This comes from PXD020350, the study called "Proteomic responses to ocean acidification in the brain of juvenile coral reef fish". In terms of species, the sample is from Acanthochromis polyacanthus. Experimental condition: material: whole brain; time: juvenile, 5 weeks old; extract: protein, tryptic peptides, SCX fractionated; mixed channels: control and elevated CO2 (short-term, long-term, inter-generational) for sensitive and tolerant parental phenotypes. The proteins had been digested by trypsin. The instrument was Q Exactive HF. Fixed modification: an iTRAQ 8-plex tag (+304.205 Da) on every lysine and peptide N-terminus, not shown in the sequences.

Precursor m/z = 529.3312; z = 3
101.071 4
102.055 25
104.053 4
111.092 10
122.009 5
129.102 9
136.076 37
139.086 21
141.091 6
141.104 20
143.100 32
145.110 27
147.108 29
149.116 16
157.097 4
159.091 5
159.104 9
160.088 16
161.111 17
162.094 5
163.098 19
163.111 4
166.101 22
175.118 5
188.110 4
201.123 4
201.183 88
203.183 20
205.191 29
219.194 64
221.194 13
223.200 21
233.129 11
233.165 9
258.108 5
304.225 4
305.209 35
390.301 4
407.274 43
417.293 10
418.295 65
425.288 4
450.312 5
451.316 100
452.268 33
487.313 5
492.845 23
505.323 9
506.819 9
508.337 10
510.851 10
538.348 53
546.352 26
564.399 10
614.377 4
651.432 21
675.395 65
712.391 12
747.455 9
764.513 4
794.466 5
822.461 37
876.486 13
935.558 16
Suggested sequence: LQEFLLSK
Conf.: 0.99
Close rivals: none in contention
Mods: only the fixed ones; Formula: C60[13C]14H124N16[15N]2O19; Error: +1.1 ppm; Matched intensity: 35%; Bonds covered: 7 of 7; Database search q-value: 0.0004
Fragment matches:
451.316: y(1)
418.295: b(1)
675.395: b(3)
538.348: y(2)
822.461: b(4)
305.209: cleaved tag
546.352: b(2)
102.055: Imm-E
651.432: y(3)
794.466: a(4)
390.301: a(1)
101.071: Imm-Q
764.513: y(4)